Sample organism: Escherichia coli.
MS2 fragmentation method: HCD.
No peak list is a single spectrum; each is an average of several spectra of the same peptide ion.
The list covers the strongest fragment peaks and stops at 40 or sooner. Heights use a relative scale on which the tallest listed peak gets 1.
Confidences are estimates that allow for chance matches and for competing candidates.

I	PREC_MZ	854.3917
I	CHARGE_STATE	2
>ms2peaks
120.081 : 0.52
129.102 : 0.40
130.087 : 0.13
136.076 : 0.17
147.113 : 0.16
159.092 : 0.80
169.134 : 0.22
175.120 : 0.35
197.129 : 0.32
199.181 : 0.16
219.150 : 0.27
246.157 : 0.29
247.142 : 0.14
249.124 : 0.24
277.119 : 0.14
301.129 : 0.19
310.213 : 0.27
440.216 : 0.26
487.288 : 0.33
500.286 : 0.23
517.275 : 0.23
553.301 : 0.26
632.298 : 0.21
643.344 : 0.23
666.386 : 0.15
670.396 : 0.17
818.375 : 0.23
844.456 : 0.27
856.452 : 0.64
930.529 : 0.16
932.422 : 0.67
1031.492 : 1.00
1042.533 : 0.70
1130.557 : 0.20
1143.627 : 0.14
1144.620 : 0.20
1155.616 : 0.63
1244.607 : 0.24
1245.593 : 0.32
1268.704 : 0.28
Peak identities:
120.08	imm(F)
159.09	imm(W)
175.12	y1
246.16	y2
249.12	a2
277.12	b2
301.13	internal NW
517.28	y5
632.30	y6
818.38	y7
932.42	y8
1031.49	y9
1130.56	y10
1245.59	y11
Likeliest peptide: EFWN(deam)VVNWDEAAAR
Estimated confidence: confident
Calculated mass: 1706.7689 Da
Explained intensity: 43%
Bonds covered: 10 of 13
From protein: Superoxide dismutase [Mn] (sodA, P00448)
Organism: Escherichia coli